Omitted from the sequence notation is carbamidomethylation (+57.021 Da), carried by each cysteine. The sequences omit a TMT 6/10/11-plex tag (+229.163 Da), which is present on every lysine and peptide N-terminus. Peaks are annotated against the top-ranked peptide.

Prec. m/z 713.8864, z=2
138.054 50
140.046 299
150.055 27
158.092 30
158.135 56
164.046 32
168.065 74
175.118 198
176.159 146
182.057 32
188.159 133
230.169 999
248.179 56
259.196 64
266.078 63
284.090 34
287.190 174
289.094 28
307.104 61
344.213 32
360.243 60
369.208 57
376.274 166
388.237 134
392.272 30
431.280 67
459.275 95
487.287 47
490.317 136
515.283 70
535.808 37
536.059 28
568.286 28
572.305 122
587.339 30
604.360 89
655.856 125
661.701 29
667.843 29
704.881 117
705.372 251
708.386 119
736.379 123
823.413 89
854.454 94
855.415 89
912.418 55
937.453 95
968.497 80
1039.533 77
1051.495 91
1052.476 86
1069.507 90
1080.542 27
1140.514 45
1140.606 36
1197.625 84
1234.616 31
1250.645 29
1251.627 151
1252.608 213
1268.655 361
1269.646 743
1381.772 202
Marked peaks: tag ion (230.17), a1 (259.20), b1 (287.19), a2 (360.24), y1 (376.27), b2 (388.24), a3 (431.28), b3 (459.28), y2 (490.32), y3-17 (587.34), y3 (604.36), precursor-18^2 (704.88), precursor-17^2 (705.37), a5 (708.39), b5 (736.38), b6 (823.41), y5 (854.45), b7 (937.45), y6 (968.50), y7 (1039.53), b8 (1051.50)
Proposed peptide: GTANYSNNK
How sure: 0.99
Formula: C55[13C]8H101N15[15N]2O20; Calculated mass: 1425.7618 Da

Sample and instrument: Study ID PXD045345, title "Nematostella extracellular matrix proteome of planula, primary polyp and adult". The sample was prepared from Nematostella vectensis. Enzymatic digestion was performed using trypsin. Note that the instrument was Q Exactive.